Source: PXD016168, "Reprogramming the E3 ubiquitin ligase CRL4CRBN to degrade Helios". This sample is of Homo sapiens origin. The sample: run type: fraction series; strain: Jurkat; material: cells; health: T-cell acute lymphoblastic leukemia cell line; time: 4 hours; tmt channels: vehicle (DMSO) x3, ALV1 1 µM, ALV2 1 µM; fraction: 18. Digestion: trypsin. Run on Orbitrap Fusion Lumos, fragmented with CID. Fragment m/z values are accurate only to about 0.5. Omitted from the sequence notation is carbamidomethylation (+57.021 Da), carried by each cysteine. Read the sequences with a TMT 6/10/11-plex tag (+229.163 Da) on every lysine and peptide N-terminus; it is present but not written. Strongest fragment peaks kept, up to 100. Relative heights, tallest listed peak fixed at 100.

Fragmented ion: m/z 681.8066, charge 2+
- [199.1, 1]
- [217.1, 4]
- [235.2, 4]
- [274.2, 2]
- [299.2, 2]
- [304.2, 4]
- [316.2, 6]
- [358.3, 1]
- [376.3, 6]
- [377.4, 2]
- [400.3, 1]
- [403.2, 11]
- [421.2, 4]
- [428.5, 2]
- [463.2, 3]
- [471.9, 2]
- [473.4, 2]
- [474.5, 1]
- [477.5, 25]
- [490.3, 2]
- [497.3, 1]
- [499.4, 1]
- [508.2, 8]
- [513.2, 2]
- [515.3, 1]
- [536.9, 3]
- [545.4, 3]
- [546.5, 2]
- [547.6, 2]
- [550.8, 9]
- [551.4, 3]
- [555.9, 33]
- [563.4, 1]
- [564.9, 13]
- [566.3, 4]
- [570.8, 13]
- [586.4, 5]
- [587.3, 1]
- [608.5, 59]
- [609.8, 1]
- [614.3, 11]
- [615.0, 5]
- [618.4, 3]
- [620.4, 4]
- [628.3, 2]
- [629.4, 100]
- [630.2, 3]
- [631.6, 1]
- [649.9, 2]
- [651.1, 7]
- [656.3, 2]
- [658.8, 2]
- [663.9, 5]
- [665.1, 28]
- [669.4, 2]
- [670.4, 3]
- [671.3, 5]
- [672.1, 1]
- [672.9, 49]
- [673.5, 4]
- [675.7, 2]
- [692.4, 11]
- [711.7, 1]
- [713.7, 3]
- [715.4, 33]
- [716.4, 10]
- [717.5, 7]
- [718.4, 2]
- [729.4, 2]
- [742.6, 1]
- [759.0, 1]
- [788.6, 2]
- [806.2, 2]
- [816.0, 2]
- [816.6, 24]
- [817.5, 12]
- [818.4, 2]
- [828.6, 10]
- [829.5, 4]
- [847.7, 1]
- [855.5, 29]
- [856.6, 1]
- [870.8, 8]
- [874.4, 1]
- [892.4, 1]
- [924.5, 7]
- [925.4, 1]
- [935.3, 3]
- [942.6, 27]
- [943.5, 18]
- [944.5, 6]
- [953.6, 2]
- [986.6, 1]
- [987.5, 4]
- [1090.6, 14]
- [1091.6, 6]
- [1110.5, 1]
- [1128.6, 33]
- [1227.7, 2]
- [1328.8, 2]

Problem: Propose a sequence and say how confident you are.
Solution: EDAFYSWES
Estimated confidence: 99%
Not ruled out: none close

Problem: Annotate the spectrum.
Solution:
m/z 672.9: precursor-H2O²⁺
m/z 1128.6: b7
m/z 855.5: b5
m/z 942.6: b6
m/z 943.5: b6 iso1
m/z 692.4: b4
m/z 403.2: y3-H2O
m/z 508.2: y4
m/z 924.5: b6-H2O
m/z 671.3: y5
m/z 421.2: y3
m/z 217.1: y2-H2O
m/z 235.2: y2
m/z 545.4: b3
m/z 490.3: y4-H2O
m/z 856.6: b5 iso1
m/z 672.1: y5 iso1
m/z 925.4: b6-H2O iso1